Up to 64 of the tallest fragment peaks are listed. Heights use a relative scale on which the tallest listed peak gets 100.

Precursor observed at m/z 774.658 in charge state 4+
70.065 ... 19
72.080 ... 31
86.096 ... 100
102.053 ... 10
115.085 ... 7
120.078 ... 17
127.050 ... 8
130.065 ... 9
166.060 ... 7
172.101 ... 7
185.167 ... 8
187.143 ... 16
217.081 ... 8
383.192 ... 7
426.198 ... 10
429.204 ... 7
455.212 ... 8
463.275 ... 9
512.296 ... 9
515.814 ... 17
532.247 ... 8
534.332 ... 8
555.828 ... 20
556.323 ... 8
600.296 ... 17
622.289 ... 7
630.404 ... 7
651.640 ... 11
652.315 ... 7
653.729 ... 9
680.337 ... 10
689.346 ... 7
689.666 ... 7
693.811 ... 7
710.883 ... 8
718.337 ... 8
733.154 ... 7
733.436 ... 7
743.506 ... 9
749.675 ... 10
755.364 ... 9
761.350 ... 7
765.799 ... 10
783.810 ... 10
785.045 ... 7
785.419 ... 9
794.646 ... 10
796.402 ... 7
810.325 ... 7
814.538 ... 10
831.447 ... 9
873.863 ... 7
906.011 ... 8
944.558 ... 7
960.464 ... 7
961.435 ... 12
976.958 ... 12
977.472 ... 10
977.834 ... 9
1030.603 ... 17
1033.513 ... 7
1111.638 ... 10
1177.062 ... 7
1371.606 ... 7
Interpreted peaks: none made
Possible identities: no reliable match

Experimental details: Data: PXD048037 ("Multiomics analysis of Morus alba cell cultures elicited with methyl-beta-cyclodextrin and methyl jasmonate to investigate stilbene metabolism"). Sample: Morus alba. The digest was prepared with trypsin. Acquired on 6550 iFunnel Q-TOF LC/MS with CID.